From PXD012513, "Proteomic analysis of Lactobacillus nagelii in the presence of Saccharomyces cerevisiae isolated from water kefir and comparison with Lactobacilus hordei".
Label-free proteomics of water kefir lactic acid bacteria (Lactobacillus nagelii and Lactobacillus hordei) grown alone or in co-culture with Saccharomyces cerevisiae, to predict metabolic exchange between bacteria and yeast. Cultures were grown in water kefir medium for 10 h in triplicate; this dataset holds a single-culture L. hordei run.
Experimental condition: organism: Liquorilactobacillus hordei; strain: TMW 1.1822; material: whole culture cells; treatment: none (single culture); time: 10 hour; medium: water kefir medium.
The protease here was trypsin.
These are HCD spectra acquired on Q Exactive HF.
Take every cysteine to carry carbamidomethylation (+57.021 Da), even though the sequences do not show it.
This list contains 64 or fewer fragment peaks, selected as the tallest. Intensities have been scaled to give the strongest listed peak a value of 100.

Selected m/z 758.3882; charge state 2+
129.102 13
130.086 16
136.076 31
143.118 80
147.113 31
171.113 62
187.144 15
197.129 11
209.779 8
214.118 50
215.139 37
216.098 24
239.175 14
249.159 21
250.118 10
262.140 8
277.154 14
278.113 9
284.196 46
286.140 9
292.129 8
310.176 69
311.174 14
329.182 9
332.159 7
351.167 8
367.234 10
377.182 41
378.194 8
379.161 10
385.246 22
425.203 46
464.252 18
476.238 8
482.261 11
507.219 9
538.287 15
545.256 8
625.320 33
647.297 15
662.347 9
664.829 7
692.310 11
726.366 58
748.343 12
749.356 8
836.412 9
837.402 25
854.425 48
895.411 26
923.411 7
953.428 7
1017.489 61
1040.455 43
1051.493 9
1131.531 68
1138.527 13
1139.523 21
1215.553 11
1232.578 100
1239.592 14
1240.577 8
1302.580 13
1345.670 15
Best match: GIITNYQTSIDYK
Chance of being right: 99%
PTMs: none
Formula: C68H106N16O23
Calculated mass: 1514.7617 Da
Precursor mass error: +0.1 ppm
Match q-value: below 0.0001
Protein match: AsnC family transcriptional regulator (BSQ49_00335, A0A3S6QR34)
Residues: 45-57
Residues the ladder does not order: G1-I2
Peak identities:
m/z 1232.578: y10
m/z 143.118: a2
m/z 310.176: y2
m/z 1131.531: y9
m/z 171.113: b2
m/z 1017.489: y8
m/z 726.366: y6
m/z 854.425: y7
m/z 425.203: y3
m/z 284.196: b3
m/z 215.139: int IT
m/z 625.320: y5
m/z 147.113: y1
m/z 136.076: imm Y
m/z 837.402: y7-17
m/z 216.098: int TN
m/z 385.246: b4
m/z 130.086: y1-17
m/z 1345.670: y11
m/z 187.144: int IT-28
m/z 538.287: y4
m/z 129.102: y1-18
m/z 482.261: b5-17
m/z 1215.553: y10-17
m/z 197.129: int IT-18
m/z 367.234: b4-18
m/z 379.161: int TNY
m/z 250.118: int NY-28
m/z 278.113: int NY
m/z 836.412: y7-18
m/z 662.347: b6
m/z 329.182: int ITN
m/z 507.219: int TNYQ
m/z 292.129: int YQ